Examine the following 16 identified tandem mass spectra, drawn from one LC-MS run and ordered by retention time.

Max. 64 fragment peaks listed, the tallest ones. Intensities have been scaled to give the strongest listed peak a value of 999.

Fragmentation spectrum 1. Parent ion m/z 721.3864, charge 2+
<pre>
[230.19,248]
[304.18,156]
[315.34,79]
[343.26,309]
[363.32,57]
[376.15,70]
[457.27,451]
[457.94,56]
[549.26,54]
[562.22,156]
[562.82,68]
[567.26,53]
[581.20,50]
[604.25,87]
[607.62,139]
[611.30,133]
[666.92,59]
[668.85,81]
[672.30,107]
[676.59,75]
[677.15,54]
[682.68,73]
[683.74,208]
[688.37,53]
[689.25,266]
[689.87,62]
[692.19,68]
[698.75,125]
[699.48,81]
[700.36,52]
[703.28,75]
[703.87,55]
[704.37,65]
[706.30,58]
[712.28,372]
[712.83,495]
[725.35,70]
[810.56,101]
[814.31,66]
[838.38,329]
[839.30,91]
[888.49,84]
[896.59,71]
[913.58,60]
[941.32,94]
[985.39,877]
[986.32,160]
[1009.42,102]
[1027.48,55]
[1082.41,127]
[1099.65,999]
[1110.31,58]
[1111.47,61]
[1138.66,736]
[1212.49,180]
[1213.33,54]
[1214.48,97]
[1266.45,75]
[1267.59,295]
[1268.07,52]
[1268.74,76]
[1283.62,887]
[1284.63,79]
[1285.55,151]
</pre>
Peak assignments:
- y2, 304.18
- y5, 604.25
- y8, 888.49
- y9, 985.39
- y10, 1099.65
- b1, 343.26
- b2, 457.27
- b4, 611.30
- b5, 725.35
- b6, 838.38
- b8, 1009.42
- b9, 1138.66
- b10, 1267.59
- y7-NH3, 814.31
- y10-NH3, 1082.41
- a1, 315.34
- a6, 810.56
- precursor-H2O^2, 712.28
- b6 iso1, 839.30
- y9 iso1, 986.32
Call: (+229.16)-INPGNIGNEER, very strong
Source protein: 4-hydroxy-3-methylbut-2-en-1-yl diphosphate synthase (flavodoxin) (ispG, P62622); Protein positions: 107-117; Taxon: Escherichia coli

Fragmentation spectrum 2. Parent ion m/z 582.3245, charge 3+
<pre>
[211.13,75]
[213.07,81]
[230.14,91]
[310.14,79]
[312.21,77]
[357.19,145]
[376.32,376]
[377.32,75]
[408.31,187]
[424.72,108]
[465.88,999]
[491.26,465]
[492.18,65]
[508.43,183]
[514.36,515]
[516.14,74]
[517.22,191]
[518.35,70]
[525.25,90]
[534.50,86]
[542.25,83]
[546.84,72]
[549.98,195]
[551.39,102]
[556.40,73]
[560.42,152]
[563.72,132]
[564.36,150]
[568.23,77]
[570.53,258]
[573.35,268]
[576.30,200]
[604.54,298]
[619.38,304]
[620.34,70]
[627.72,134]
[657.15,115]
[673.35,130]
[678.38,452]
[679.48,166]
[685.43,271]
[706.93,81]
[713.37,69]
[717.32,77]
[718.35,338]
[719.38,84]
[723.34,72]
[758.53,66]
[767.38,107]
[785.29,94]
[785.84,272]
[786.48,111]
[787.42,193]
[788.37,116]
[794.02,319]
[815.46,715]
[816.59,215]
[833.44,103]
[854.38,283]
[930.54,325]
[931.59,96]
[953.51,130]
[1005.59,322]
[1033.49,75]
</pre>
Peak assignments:
- y1, 376.32
- y2, 491.26
- y3, 619.38
- y3^2, 310.14
- y4, 718.35
- y5, 833.44
- y6, 930.54
- y6^2, 465.88
- y7^2, 534.50
- b2, 508.43
- b4, 678.38
- b5, 815.46
- b7^2, 514.36
- b8^2, 563.72
- b9^2, 627.72
- a3, 551.39
- b5^2 or y5-H2O^2, 408.31
- precursor-H2O^3, 576.30
- y2 iso1, 492.18
- y3 iso1, 620.34
- b4 iso1, 679.48
- y4 iso1, 719.38
- b5 iso1, 816.59
- y6 iso1, 931.59
Call: (+229.16)-FMAVHPDVQDK(+229.16), very strong

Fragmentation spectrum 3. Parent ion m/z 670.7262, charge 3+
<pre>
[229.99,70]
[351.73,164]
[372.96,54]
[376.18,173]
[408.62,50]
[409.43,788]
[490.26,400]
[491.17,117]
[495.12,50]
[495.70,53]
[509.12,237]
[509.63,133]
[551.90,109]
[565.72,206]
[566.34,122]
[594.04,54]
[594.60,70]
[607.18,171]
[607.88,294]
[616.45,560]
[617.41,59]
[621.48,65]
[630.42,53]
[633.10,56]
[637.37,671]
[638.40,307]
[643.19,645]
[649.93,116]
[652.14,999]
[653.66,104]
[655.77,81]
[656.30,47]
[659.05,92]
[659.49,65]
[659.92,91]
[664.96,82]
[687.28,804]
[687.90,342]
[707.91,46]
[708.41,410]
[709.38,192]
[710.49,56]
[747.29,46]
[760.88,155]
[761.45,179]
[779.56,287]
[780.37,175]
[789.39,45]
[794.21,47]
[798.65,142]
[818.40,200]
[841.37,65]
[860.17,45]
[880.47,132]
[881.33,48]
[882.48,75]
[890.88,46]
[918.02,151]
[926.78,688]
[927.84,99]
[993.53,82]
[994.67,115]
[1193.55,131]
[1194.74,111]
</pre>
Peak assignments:
- y1, 376.18
- y2, 490.26
- y3, 637.37
- y4, 708.41
- y5, 779.56
- y6, 880.47
- y7, 993.53
- y9, 1193.55
- b2^2, 351.73
- b3^2, 409.43
- b6^2, 565.72
- b7^2, 616.45
- b8^2, 652.14
- b9^2, 687.28
- b10^2, 760.88
- b11^2, 818.40
- a3, 789.39
- precursor-H2O^3, 664.96
- y2 iso1, 491.17
- y3 iso1, 638.40
- y4 iso1, 709.38
- y5 iso1, 780.37
- y6 iso1, 881.33
- y9 iso1, 1194.74
Call: (+229.16)-K(+229.16)DDAELTAAFNK(+229.16), very strong
Source protein: Lysine/arginine/ornithine-binding periplasmic protein (argT, P09551); Protein positions: 223-234; Taxon: Escherichia coli

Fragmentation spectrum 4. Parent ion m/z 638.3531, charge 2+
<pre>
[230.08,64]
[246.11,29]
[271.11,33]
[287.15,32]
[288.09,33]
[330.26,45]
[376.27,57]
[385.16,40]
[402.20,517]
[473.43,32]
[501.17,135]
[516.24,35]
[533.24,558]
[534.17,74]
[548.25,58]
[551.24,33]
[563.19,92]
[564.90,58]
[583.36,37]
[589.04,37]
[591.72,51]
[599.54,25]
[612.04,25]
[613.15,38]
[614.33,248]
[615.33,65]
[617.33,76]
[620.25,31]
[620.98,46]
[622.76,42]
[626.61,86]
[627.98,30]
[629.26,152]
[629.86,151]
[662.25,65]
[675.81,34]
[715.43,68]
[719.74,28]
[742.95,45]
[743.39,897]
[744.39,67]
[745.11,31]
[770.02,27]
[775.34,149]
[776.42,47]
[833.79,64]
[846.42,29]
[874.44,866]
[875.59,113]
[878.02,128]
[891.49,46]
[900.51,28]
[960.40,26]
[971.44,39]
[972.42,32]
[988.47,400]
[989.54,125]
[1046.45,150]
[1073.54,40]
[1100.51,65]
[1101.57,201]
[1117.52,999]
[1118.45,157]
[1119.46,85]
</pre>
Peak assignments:
- y2, 288.09
- y4, 533.24
- y5, 662.25
- y6, 775.34
- y7, 874.44
- b1, 287.15
- b3, 501.17
- b4, 614.33
- b5, 743.39
- b7, 988.47
- b8, 1101.57
- y2-NH3, 271.11
- y4-NH3, 516.24
- a5, 715.43
- a6, 846.42
- a8, 1073.54
- y3 or b2, 402.20
- precursor-H2O^2, 629.26
- y4 iso1, 534.17
- b4 iso1, 615.33
- b5 iso1, 744.39
- y6 iso1, 776.42
- y7 iso1, 875.59
Call: (+229.16)-GDVLEMNIR, very strong
Source protein: Probable quinol monooxygenase YgiN (ygiN, P0ADU3); Protein positions: 90-98; Taxon: Escherichia coli

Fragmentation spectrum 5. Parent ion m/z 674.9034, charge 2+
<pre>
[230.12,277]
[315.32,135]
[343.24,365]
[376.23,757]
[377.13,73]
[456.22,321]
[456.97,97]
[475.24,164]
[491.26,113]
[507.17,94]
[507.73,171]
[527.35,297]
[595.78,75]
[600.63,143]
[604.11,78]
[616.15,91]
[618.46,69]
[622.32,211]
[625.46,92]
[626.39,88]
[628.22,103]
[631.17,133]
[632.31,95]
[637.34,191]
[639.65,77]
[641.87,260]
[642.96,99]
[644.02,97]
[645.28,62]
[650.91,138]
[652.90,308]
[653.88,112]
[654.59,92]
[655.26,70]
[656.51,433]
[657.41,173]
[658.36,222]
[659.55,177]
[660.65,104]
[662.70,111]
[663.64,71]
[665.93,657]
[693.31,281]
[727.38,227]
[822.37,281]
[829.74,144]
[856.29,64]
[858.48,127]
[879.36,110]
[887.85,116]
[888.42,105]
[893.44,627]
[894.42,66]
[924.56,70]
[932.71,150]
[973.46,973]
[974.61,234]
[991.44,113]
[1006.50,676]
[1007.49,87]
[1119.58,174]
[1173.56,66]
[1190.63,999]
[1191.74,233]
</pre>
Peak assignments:
- y1, 376.23
- y2, 491.26
- y3, 622.32
- y4, 693.31
- y5, 822.37
- y6, 893.44
- y7, 1006.50
- b1, 343.24
- b2, 456.22
- b3, 527.35
- b4, 656.51
- b5, 727.38
- b6, 858.48
- b7, 973.46
- a1, 315.32
- precursor-H2O^2, 665.93
- y1 iso1, 377.13
- b4 iso1, 657.41
- y6 iso1, 894.42
- b7 iso1, 974.61
- y7 iso1, 1007.49
Call: (+229.16)-LIAEAMDK(+229.16), very strong
Source protein: Chaperonin GroEL (groEL, P0A6F7); Protein positions: 161-168; Taxon: Escherichia coli

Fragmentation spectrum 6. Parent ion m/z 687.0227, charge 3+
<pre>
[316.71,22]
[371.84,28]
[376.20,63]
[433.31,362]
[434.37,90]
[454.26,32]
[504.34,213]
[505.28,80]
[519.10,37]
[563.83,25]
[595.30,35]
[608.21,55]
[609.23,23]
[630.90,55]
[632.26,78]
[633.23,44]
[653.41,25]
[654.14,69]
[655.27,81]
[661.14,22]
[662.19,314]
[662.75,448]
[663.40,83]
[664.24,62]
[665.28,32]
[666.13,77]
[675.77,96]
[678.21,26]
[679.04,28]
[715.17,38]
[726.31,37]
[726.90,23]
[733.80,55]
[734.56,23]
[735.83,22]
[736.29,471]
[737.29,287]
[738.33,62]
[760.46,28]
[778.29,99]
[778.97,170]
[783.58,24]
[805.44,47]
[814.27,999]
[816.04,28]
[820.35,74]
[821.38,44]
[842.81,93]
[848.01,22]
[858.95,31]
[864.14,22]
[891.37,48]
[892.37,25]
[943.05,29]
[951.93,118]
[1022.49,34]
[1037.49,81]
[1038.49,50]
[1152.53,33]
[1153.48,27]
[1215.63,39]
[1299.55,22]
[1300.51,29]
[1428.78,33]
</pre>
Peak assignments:
- y1, 376.20
- y2, 433.31
- y3, 504.34
- y4, 632.26
- y4^2, 316.71
- y5, 760.46
- y6^2, 454.26
- y7, 1022.49
- y10^2, 662.75
- y11^2, 726.31
- b5, 608.21
- b6, 736.29
- b9, 1037.49
- b9^2, 519.10
- b11, 1299.55
- b13^2, 778.29
- b14^2, 814.27
- b15^2, 842.81
- y2 iso1, 434.37
- y3 iso1, 505.28
- b5 iso1, 609.23
- b6 iso1, 737.29
- b9 iso1, 1038.49
Call: (+42.01)-SHVELQPGFDFQQAGK(+229.16), very strong
Source protein: Arabinose 5-phosphate isomerase KdsD (kdsD, Q8X9J0); Protein positions: 2-17; Taxon: Escherichia coli

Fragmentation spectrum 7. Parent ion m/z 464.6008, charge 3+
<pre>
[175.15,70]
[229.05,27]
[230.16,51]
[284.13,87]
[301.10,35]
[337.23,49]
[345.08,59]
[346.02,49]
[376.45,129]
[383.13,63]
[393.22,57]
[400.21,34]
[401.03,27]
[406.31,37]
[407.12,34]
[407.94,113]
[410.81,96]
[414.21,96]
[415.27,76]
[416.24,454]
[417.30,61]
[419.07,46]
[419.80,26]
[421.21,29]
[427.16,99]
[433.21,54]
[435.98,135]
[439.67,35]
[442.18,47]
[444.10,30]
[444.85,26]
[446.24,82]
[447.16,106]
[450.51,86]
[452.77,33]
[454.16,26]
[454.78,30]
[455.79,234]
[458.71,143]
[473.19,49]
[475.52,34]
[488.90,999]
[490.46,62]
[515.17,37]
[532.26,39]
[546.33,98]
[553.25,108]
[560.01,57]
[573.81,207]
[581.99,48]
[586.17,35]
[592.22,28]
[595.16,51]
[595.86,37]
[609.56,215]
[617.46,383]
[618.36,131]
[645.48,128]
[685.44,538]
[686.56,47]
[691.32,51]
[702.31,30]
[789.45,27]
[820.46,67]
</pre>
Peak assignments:
- y1, 175.15
- y3, 345.08
- b4, 592.22
- b5, 691.32
- b6, 820.46
- b6^2, 410.81
- b10^2, 609.56
- y10^2 or b9^2, 553.25
Call: (+229.16)-GGFTVELNGIR, strong
Source protein: Small ribosomal subunit protein bS1 (rpsA, P0AG69); Protein positions: 118-128; Taxon: Escherichia coli

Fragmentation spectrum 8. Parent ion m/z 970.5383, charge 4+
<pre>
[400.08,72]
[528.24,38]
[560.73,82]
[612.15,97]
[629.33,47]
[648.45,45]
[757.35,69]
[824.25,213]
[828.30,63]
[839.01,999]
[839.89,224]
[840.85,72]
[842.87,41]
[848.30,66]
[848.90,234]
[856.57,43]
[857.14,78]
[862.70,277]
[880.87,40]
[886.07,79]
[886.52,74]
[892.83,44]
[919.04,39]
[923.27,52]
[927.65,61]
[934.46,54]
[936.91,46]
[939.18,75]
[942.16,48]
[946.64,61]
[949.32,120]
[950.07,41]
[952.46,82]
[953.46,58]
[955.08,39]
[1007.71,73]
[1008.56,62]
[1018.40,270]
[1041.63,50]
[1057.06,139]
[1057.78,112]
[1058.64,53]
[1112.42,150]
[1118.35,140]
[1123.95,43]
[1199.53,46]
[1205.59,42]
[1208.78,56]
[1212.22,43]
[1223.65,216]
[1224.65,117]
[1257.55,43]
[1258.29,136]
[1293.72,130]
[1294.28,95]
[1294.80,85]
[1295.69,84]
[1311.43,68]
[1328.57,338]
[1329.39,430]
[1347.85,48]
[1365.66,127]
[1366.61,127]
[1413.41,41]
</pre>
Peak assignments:
- y3, 400.08
- y5, 629.33
- y6, 757.35
- y7, 828.30
- y11, 1223.65
- y13, 1365.66
- b6^2, 560.73
- b11^2, 824.25
- b15^2, 1007.71
- b16^2, 1057.06
- b21^2, 1293.72
- b22^2, 1328.57
- y11-H2O, 1205.59
- y5-NH3 or y11^2, 612.15
- y11 iso1, 1224.65
- y13 iso1, 1366.61
Call: (+229.16)-FEVGTK(+229.16)PVTQTPQAAVTSNVAAPAQVAQTQPQR, strong
Source protein: Chromosomal replication initiator protein DnaA (dnaA, P03004); Protein positions: 76-108; Taxon: Escherichia coli

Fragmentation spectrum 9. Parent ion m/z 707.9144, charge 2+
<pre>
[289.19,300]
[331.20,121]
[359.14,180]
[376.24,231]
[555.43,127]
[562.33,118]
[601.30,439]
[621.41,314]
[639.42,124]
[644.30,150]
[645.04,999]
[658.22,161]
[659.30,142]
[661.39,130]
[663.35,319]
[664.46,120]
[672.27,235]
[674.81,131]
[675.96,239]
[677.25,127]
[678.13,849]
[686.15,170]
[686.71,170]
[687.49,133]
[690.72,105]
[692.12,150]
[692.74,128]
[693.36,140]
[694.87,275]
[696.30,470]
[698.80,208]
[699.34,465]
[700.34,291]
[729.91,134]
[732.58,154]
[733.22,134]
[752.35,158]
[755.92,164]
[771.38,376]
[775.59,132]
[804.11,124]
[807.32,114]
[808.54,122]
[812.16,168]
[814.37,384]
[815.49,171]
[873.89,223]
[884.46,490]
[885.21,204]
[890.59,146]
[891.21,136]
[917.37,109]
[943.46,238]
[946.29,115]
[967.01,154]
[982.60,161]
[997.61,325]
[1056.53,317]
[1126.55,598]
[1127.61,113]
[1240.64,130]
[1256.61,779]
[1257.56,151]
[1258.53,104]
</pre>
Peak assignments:
- y2, 289.19
- y5, 644.30
- y7, 814.37
- y8, 943.46
- y9, 1056.53
- b1, 359.14
- b3, 601.30
- b4, 700.34
- b5, 771.38
- b6, 884.46
- b7, 997.61
- b8, 1126.55
- b9, 1240.64
- a1, 331.20
- a4, 672.27
- precursor-H2O^2, 698.80
- y7 iso1, 815.49
- b8 iso1, 1127.61
Call: (+229.16)-ELEVALLENR, very strong
Source protein: Porphobilinogen deaminase (hemC, Q8XAP3); Protein positions: 65-74; Taxon: Escherichia coli

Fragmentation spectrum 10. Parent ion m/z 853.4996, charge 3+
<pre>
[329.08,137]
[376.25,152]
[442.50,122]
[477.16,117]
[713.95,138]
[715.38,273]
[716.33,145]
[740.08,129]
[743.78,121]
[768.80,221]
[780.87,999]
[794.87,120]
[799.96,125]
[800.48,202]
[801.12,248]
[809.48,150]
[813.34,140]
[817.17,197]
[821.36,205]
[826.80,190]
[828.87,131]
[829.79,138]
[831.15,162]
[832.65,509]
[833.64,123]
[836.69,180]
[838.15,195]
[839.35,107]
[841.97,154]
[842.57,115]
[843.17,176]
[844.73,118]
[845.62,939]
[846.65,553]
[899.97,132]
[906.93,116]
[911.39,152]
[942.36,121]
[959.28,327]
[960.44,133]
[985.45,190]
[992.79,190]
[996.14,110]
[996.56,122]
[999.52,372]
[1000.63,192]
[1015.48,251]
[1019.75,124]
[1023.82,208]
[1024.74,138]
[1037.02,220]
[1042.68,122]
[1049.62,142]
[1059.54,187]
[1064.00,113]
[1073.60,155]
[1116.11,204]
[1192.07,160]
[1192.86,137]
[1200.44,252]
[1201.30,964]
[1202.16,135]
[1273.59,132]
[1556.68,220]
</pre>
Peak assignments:
- y1, 376.25
- y2, 477.16
- y6, 845.62
- y8, 1073.60
- y10^2, 780.87
- y11^2, 838.15
- y14^2, 959.28
- y15^2, 1023.82
- y16^2, 1059.54
- y17^2, 1116.11
- b1, 329.08
- b2, 442.50
- b6, 813.34
- b8, 999.52
- b10^2, 743.78
- b11^2, 799.96
- b15^2, 985.45
- y6 iso1, 846.65
- b8 iso1, 1000.63
Call: (+229.16)-VLAEGNADEK(+229.16)LDPASLTK(+229.16), very strong
Source protein: D-alanyl-D-alanine carboxypeptidase DacC (dacC, P08506); Protein positions: 52-69; Taxon: Escherichia coli

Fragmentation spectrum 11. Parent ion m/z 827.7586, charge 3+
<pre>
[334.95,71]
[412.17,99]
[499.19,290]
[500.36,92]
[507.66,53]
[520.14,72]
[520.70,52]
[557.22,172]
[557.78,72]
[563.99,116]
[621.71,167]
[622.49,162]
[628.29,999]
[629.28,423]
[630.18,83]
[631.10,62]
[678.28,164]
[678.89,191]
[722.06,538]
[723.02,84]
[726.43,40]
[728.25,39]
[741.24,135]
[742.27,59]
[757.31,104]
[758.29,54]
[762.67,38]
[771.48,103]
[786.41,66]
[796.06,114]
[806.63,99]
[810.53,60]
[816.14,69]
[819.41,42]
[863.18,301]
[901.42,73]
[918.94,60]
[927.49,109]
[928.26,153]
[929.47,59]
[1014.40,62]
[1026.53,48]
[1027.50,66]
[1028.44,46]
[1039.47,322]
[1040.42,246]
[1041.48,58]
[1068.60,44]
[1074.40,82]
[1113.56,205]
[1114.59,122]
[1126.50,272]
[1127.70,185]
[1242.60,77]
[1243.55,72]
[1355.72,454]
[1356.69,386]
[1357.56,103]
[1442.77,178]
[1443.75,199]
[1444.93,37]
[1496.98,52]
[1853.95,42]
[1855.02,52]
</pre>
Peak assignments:
- y5, 628.29
- y6, 757.31
- y9, 1039.47
- y9^2, 520.14
- y10, 1126.50
- y10^2, 563.99
- y19^2, 1026.53
- b6, 786.41
- b7, 901.42
- b8, 1014.40
- b9, 1113.56
- b9^2, 557.22
- b10, 1242.60
- b10^2, 621.71
- b11, 1355.72
- b11^2, 678.28
- b12, 1442.77
- b12^2, 722.06
- b15^2, 863.18
- b16, 1853.95
- b16^2, 927.49
- b19^2, 1074.40
- b2-H2O, 412.17
- y5 iso1, 629.28
- y6 iso1, 758.29
- y9 iso1, 1040.42
- b9 iso1, 1114.59
- b10 iso1, 1243.55
- b11 iso1, 1356.69
- b12 iso1, 1443.75
- b16 iso1, 1855.02
Call: (+229.16)-AEEAGVDLVEISPNAEPPVC(+57.02)R, very strong
Source protein: Translation initiation factor IF-3 (infC, P0A709); Protein positions: 46-66; Taxon: Escherichia coli

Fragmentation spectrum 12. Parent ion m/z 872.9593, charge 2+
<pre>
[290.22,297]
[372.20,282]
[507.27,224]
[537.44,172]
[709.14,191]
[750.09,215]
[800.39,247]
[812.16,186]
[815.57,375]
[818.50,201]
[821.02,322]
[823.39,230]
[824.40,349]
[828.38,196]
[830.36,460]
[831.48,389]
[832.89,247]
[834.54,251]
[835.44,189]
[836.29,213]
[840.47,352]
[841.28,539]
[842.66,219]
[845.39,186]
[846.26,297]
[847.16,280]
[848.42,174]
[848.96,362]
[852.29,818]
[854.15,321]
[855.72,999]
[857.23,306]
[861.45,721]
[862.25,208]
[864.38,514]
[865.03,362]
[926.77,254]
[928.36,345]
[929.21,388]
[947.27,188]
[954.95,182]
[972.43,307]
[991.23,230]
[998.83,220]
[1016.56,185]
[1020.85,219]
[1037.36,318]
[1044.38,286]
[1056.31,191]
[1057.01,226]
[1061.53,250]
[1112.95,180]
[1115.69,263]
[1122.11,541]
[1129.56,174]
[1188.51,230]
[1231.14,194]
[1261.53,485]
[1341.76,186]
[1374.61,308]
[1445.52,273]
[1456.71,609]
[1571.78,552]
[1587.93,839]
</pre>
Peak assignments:
- y2, 290.22
- b2, 372.20
- b7, 928.36
- y6-NH3, 800.39
- precursor-H2O^2, 864.38
Call: (+229.16)-AAIAEENWLLDDR, strong
Source protein: Esterase YjfP (yjfP, P39298); Protein positions: 96-108; Taxon: Escherichia coli

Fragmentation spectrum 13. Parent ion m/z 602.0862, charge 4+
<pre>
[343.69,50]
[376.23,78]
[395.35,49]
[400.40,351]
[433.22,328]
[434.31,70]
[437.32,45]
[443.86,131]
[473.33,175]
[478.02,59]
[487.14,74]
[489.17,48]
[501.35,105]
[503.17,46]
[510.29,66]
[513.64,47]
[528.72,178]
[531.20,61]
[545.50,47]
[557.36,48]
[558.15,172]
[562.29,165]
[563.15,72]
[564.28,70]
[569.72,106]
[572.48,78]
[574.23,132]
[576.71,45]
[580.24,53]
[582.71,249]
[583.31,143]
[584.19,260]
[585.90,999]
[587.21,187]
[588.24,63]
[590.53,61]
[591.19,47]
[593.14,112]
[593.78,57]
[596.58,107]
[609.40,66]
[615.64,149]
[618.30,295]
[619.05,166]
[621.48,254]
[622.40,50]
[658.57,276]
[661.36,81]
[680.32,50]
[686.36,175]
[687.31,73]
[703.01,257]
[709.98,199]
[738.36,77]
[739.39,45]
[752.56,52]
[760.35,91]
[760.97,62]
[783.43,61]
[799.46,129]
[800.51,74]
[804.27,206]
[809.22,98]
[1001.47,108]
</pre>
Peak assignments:
- y1, 376.23
- y2, 433.22
- y3, 562.29
- y4, 661.36
- y9^2, 585.90
- y10^2, 621.48
- y11^2, 703.01
- y12^2, 760.35
- y13^2, 804.27
- b5, 686.36
- b6, 799.46
- b6^2, 400.40
- b8, 1001.47
- b9^2, 582.71
- b10^2, 618.30
- b14^2, 809.22
- y2 iso1, 434.31
- y3 iso1, 563.15
- b5 iso1, 687.31
- b6 iso1, 800.51
Call: (+229.16)-LNSAAISDYAPNGLQVEGK(+229.16), very strong
Source protein: GTP cyclohydrolase 1 type 2 homolog (ybgI, P0AFP8); Protein positions: 14-32; Taxon: Escherichia coli

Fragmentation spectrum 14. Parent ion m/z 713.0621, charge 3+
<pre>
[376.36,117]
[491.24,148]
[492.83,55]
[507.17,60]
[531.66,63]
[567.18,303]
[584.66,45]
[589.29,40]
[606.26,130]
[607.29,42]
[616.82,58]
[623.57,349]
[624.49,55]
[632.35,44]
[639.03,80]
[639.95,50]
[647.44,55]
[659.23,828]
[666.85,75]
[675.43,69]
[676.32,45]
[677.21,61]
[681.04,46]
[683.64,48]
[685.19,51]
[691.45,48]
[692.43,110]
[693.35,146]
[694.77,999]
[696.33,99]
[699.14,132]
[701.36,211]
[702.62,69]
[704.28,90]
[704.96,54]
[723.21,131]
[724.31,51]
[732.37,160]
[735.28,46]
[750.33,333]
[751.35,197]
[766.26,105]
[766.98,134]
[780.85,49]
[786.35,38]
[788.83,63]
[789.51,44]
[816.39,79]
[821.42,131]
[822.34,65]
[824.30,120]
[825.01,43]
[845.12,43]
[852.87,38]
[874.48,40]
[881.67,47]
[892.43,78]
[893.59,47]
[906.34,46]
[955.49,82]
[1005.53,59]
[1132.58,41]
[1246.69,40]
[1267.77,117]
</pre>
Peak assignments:
- y1, 376.36
- y2, 491.24
- y3, 606.26
- y4, 693.35
- y5, 750.33
- y6, 821.42
- y7, 892.43
- y8, 1005.53
- y12^2, 696.33
- b9, 1132.58
- b10^2, 623.57
- b11^2, 659.23
- b12^2, 694.77
- b13^2, 723.21
- b14^2, 766.26
- b15^2, 824.30
- y3-NH3, 589.29
- y5-H2O, 732.37
- y7-H2O, 874.48
- y10^2 or b9^2, 567.18
- y3 iso1, 607.29
- y5 iso1, 751.35
- y6 iso1, 822.34
- y7 iso1, 893.59
Call: (+229.16)-FSAVLEQGAIAAGSDDK(+229.16), very strong
Source protein: Putative NAD(P)H nitroreductase YdjA (ydjA, P0ACY2); Protein positions: 58-74; Taxon: Escherichia coli

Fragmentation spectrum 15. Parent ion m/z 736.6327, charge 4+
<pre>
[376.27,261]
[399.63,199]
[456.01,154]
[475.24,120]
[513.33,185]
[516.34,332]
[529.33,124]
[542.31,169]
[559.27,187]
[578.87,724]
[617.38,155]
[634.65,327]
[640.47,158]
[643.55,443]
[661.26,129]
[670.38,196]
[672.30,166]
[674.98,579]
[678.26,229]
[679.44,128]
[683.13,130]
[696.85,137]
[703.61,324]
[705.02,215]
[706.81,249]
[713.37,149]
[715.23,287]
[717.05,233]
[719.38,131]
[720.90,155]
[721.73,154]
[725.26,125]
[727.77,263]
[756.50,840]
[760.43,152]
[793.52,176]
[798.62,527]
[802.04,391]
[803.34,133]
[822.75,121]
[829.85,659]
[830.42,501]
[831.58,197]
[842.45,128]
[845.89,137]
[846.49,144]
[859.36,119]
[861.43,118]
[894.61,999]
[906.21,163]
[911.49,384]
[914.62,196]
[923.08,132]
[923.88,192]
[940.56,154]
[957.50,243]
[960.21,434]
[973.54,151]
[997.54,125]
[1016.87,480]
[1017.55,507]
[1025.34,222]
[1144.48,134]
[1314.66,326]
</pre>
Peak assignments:
- y3, 661.26
- y6^2, 516.34
- y8^2, 617.38
- y9^2, 674.98
- y10^2, 756.50
- y11^2, 829.85
- y12^2, 894.61
- y13^2, 960.21
- y13^3, 640.47
- y14^2, 1016.87
- b3, 542.31
- b4, 670.38
- b6, 911.49
- b10^2, 717.05
- b11^2 or b5, 798.62
Call: (+229.16)-QLAQQLNMEFYDSDQEIEK(+229.16)R, very strong
Source protein: Shikimate kinase 1 (aroK, P0A6D9); Protein positions: 23-42; Taxon: Escherichia coli

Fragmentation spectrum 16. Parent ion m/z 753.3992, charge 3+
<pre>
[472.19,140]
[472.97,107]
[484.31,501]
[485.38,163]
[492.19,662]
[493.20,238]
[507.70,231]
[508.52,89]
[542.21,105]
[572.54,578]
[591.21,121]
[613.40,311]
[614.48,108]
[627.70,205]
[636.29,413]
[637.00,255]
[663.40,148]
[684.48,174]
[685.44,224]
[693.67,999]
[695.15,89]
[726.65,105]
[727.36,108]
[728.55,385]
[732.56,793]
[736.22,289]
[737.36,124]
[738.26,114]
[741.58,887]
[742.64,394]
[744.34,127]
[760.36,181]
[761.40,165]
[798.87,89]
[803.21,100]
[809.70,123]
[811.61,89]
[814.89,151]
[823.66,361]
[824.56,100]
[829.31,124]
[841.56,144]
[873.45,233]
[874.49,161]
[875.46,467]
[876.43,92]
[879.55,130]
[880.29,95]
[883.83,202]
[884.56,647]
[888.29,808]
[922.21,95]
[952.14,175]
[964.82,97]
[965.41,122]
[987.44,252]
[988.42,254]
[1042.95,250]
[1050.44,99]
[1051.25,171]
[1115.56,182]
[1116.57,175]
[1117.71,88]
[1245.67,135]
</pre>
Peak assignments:
- y4, 484.31
- y5, 613.40
- y6, 760.36
- y7, 873.45
- y8, 987.44
- y9, 1115.56
- y15^2, 883.83
- b2, 492.19
- b3, 591.21
- b4, 728.55
- b5, 829.31
- b6^2, 472.19
- b7^2, 507.70
- b8^2, 572.54
- b9^2, 636.29
- b10^2, 693.67
- b12^2, 823.66
- b13^2, 888.29
- b10-H2O^2, 684.48
- y4 iso1, 485.38
- b2 iso1, 493.20
- y5 iso1, 614.48
- y7 iso1, 874.49
Call: (+229.16)-FDVHTNAEQNLFEPIVR, very strong
Source protein: DNA gyrase subunit B (gyrB, P0AES7); Protein positions: 649-665; Taxon: Escherichia coli

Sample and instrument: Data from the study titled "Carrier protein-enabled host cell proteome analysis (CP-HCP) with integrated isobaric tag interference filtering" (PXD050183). The biological material was derived from Escherichia coli. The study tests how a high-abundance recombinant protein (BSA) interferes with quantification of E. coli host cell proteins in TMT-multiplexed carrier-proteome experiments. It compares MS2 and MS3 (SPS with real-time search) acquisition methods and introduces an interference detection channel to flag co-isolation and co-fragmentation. Recorded for this sample: strain: DH5-alpha; material: cell lysate digest; medium: LB broth. The sample was digested using trypsin. Fragmentation was carried out by CID, with Orbitrap Fusion as the instrument. Expect fragment mass errors of up to 0.5 m/z.